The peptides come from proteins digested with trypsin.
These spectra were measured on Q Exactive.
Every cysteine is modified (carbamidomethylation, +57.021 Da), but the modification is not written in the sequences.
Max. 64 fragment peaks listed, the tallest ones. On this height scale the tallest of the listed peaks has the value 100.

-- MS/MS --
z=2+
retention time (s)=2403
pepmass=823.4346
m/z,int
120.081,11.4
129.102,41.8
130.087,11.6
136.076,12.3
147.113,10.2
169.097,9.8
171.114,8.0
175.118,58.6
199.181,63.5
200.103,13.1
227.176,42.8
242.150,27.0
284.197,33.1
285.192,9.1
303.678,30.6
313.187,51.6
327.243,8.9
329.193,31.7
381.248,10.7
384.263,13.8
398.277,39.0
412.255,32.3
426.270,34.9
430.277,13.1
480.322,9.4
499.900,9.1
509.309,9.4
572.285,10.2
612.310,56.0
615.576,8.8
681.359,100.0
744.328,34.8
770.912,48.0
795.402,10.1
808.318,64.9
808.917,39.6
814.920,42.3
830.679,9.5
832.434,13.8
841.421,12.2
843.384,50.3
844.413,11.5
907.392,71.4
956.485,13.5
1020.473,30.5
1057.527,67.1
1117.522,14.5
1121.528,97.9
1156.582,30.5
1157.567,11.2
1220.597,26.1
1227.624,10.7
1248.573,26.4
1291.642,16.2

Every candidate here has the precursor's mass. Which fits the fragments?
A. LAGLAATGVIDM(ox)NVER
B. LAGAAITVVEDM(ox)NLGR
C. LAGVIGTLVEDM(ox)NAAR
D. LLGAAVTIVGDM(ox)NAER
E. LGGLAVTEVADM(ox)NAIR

Best fit: D
For the b and y ions, the match counts are 5 for A, 3 for B, 2 for C, 10 for D and 3 for E.

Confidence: high, 99%
Peak annotations:
y(1) 175.118
y(7) 808.318
y(8) 907.392
y(9) 1020.473
y(10) 1121.528
y(11) 1220.597
y(12) 1291.642
b(2) 227.176
b(3) 284.197
b(5) 426.270
y(7)-64 744.328
y(9)-64 956.485
y(10)-64 1057.527
a(2) 199.181
a(5) 398.277
p-17^2+ 814.920
int. GAA 200.103
int. LGA 242.150
int. LGAA 313.187